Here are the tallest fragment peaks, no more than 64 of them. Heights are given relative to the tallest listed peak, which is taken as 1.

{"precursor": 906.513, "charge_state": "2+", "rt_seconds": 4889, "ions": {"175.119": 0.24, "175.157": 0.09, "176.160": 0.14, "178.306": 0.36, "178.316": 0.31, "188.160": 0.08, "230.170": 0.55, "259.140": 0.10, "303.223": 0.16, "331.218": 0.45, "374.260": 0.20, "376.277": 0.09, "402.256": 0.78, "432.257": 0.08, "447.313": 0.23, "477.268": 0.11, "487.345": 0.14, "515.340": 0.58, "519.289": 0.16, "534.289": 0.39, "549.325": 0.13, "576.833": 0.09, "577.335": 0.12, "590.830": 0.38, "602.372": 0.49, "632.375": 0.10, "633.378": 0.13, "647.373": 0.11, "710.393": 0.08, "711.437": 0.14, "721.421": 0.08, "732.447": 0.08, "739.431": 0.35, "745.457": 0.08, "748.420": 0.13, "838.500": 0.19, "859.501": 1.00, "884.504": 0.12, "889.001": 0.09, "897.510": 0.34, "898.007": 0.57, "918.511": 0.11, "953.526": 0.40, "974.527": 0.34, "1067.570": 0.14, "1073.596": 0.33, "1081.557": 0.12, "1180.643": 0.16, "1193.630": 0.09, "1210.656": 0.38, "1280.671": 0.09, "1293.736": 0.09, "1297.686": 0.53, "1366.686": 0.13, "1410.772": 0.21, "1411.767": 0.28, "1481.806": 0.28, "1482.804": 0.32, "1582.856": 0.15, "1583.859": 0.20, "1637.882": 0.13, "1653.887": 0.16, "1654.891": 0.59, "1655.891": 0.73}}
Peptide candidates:
  [TMT6plex]-TALSHVDNLISGVTR | almost certain
Mods: a TMT 6/10/11-plex tag on the N-terminus | Chemical formula: C75[13C]4H135N22[15N]O25 | Explained intensity: 72% | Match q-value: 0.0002 | Residues the ladder does not order: G12-T14
Assigned peaks: 859.501: y8, 402.256: b2, 515.340: b3, 898.007: precursor-NH3++, 230.170: cleaved tag, 1297.686: y12, 602.372: b4, 331.218: b1, 953.526: b7, 534.289: b8++, 590.830: b9++, 1210.656: y11, 739.431: b5, 897.510: precursor-H2O++, 974.527: y9, 1073.596: y10, 1482.804: y14 M+1, 1411.767: y13 M+1, 1481.806: y14, 175.119: y1, 1410.772: y13, 374.260: a2, 838.500: b6, 519.289: y5, 303.223: a1, 1180.643: b9, 487.345: a3, 711.437: a5, 1067.570: b8, 477.268: b7++, 647.373: b10++, 259.140: y2-NH3, 632.375: y6, 1293.736: b10, 1193.630: y11-NH3, 1280.671: y12-NH3, 710.393: b12-H2O++, 432.257: y4, 745.457: y7, 721.421: b5-H2O
Apparently also in the isolation window: [TMT6plex]-TAFAQFGEVADAK[TMT6plex], charge 2, m/z 907.00; its peaks: 376.277: y1, 447.313: y2, 549.325: b3, 633.378: y4, 732.447: y5, 748.420: b5, 918.511: y7, 1081.557: b8, 1366.686: b11

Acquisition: Species: Arabidopsis thaliana. The sample: strain: Col-4; material: seedlings; genotype: wild type; medium: half-strength Murashige and Skoog, 1% sucrose, agar; fraction: 5. enzyme=trypsin. MS instrument: Orbitrap Fusion Lumos | fragmentation: HCD.